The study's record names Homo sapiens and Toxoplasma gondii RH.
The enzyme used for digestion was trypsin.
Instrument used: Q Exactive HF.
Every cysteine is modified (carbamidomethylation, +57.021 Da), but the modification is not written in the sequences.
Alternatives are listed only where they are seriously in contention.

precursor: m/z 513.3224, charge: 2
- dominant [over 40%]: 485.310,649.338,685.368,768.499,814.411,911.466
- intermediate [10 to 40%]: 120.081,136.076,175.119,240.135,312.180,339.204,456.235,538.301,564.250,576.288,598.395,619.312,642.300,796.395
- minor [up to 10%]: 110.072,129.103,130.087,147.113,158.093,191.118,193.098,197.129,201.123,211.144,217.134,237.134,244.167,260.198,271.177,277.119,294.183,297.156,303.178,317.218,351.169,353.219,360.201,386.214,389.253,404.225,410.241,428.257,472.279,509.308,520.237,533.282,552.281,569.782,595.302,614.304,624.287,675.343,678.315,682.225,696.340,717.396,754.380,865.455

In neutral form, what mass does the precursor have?
From (m/z − 1.00728) × 2 we get 1024.630 Da.

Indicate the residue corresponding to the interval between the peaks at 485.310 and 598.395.
Difference 113.085, in line with leucine or isoleucine (L/I) (residue mass 113.084).

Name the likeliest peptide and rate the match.
  GSLGLLPAAVK (99%)

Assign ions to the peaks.
y1-H2O (129.10) | y1-NH3 (130.09) | y1 (147.11) | b3-H2O (240.14) | b4-H2O (297.16) | y3 (317.22) | internal PAAV (339.20) | internal LPAA (353.22) | b5-H2O (410.24) | y5 (485.31) | y6 (598.40) | y8 (768.50)
Probable co-eluting peptide: LPEFYLSR/2 at m/z 512.78, with y1 (175.12) | b2 (211.14) | y4 (538.30) | y5 (685.37) | y6 (814.41) | y7 (911.47)